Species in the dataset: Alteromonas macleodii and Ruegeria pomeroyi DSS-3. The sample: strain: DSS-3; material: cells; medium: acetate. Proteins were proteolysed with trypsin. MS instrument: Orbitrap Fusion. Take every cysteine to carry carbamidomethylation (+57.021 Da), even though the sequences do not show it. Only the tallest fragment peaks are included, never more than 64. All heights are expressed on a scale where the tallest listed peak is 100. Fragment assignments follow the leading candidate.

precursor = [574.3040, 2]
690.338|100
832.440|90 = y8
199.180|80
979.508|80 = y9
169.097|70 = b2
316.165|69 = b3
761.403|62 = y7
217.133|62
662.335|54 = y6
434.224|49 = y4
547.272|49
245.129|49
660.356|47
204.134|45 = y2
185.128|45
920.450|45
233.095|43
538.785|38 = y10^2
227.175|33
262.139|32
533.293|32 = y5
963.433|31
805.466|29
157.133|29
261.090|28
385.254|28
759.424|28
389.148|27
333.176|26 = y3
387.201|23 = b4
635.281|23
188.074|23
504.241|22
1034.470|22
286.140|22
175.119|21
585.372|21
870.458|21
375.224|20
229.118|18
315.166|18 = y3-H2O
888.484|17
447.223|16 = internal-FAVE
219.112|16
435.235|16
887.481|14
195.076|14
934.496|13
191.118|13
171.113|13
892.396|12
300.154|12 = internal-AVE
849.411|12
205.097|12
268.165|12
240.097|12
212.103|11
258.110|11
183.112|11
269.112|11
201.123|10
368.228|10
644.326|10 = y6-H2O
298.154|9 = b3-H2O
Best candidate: APFAVEVTEGK (99%)
Elemental formula: C52H82N12O17
Mass error: +1.2 ppm
Intensity explained: 36%
Backbone bonds with an ion: 9 of 10
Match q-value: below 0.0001
Protein match: Iron-binding zinc finger CDGSH type domain-containing protein (SPO0943, Q5LUV9)
Protein positions: 11-21
Taxon: Ruegeria pomeroyi
Precursor neutral mass: 1146.593 Da
Likely also present: IIATLMGNADK (2+, m/z 573.81): b2 227.175, y2 262.139, y5 504.241, y6 635.281, y8 849.411, y9 920.450